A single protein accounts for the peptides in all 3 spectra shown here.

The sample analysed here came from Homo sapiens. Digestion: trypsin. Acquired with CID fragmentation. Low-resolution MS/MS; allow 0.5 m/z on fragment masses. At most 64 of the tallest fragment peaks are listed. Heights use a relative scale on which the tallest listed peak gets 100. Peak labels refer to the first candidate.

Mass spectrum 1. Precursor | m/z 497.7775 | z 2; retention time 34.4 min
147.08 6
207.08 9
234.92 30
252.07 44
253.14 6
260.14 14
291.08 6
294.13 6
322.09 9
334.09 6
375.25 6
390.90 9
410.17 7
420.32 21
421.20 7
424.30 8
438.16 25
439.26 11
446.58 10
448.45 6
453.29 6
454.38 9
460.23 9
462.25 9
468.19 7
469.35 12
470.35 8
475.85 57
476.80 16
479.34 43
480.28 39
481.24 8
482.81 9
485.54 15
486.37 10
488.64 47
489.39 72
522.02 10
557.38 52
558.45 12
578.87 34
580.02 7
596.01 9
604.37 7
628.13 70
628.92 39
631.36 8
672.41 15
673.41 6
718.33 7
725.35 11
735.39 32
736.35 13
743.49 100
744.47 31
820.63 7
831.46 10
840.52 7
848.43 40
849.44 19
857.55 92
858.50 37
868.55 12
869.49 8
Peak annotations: y1 147.08 | b2 252.07 | y2 260.14 | a3 410.17 | b3-H2O or y7-H2O^2 420.32 | b3 438.16 | y4 460.23 | parent-H2O^2 488.64 | y5 557.38 | y5 13C 558.45 | b5-H2O 604.37 | b6-NH3 718.33 | b6 735.39 | b6 13C 736.35 | y6 743.49 | y6 13C 744.47 | b7-NH3 831.46 | y7-NH3 840.52 | b7 848.43 | b7 13C 849.44 | y7 857.55 | y7 13C 858.50
Leading candidate: HNWPSLLK, secure

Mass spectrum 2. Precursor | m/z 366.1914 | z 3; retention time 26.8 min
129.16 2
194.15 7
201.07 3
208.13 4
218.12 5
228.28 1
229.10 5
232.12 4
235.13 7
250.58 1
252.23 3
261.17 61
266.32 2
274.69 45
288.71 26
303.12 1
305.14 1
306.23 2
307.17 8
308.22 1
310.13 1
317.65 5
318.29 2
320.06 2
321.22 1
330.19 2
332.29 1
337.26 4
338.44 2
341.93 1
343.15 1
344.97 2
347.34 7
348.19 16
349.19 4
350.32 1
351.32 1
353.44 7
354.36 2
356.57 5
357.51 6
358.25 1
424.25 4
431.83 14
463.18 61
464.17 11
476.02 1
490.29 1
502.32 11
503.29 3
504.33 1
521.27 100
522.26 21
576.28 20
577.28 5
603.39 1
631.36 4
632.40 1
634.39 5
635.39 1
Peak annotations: b4^2 232.12 | b2 235.13 | y4^2 261.17 | b5^2 288.71 | y5^2 317.65 | b6^2 337.26 | y3 424.25 | y7^2 431.83 | b4 463.18 | b4 13C 464.17 | y4 521.27 | y4 13C 522.26 | b5 576.28 | b5 13C 577.28 | y5 634.39 | y5 13C 635.39
Leading candidate: PHPMLPNYK, secure

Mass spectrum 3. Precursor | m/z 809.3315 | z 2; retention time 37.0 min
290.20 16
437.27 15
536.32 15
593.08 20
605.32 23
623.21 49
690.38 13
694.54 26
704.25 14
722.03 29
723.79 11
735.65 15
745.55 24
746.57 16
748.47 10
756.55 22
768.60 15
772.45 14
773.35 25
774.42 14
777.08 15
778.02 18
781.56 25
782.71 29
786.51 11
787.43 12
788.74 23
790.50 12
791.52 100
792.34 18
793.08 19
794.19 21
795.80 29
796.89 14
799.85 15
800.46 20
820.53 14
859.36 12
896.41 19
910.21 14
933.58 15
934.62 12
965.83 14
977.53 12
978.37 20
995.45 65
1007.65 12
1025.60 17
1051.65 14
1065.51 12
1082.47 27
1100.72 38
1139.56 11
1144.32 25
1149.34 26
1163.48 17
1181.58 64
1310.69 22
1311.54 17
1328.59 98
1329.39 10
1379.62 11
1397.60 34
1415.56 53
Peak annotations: y3 290.20 | y4 437.27 | y5 536.32 | b5 593.08 | y6-H2O 605.32 | y6 623.21 | y7 694.54 | b6-H2O 704.25 | y8 781.56 | parent-H2O^2 800.46 | y9 896.41 | b9-H2O 977.53 | b9-NH3 978.37 | b9 995.45 | y10 1025.60 | b10-NH3 1065.51 | b10 1082.47 | b11-H2O 1163.48 | b11 1181.58 | b12-H2O 1310.69 | b12 1328.59 | b12 13C 1329.39 | b13-H2O 1397.60 | b13 1415.56
Leading candidate: FDSNEEDSASVFSPS, secure

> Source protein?
DNA topoisomerase 2-beta (TOP2B, Q02880).